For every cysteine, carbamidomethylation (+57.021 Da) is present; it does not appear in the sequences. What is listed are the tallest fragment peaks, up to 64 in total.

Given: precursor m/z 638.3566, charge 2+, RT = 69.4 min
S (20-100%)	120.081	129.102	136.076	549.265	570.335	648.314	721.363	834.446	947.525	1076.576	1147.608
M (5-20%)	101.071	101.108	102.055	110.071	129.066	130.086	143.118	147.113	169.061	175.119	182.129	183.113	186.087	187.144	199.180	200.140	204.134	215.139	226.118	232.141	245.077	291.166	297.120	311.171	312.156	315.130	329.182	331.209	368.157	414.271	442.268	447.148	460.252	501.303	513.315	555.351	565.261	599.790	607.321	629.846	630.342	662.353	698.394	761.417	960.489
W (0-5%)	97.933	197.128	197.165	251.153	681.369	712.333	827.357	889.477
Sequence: KAEIINFEVGR (99%)
Mods: none
Error: +0.3 ppm
Cleavages seen: 10 of 10
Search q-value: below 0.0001
Protein: BRO1 domain-containing protein (NEMVEDRAFT_v1g181204, A7RRP2)
Protein's organism: Nematostella vectensis
Neutral mass: 1274.699 Da
Residues the ladder does not order: none
What each peak is:
834.45: y7
721.36: y6
120.08: immonium F
1147.61: y10
1076.58: y9
947.53: y8
200.14: b2
175.12: y1
183.11: b2-NH3
329.18: b3
102.06: immonium E
331.21: y3
442.27: b4
311.17: b3-H2O
101.11: a1
630.34: precursor-NH3(2+)+i
629.85: precursor-NH3(2+)
607.32: y5
414.27: a4
555.35: b5
232.14: y2
182.13: b2-H2O
460.25: y4
312.16: b3-NH3

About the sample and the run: Material from Nematostella vectensis was analysed. Digestion of the proteins employed trypsin. MS2 spectra: HCD, acquired on Q Exactive.